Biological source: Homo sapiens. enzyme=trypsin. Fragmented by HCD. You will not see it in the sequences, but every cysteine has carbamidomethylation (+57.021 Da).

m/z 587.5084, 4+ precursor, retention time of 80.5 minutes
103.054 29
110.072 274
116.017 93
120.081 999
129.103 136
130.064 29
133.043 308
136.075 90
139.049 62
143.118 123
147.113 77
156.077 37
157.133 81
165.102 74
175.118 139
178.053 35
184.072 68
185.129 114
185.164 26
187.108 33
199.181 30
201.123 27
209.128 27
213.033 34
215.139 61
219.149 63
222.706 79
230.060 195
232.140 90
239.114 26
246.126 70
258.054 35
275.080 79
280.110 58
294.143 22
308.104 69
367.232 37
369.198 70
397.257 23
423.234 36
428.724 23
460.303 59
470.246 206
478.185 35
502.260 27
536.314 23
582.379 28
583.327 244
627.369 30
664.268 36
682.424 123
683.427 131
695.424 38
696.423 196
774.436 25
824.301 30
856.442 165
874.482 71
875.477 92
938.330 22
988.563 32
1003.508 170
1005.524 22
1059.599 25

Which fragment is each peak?
110.072: immonium H, 120.081: immonium F, 133.043: a1, 175.118: y1, 215.139: internal LT, 232.140: y2, 239.114: internal TH, 258.054: b2-NH3, 275.080: b2, 280.110: internal CF-CO, 308.104: internal CF, 369.198: y3, 428.724: y7++, 470.246: y4, 502.260: y8++, 583.327: y5, 856.442: y7, 938.330: b9, 1003.508: y8

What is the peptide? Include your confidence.
CNPAHADGDCFVFCILTHGR
Chance of being right: 99%

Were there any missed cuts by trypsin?
There are none.

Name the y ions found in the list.
y1, y2, y3, y4, y5, y7 and y8.

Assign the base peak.
m/z 120.081 is identified as immonium F, representing the immonium ion of phenylalanine.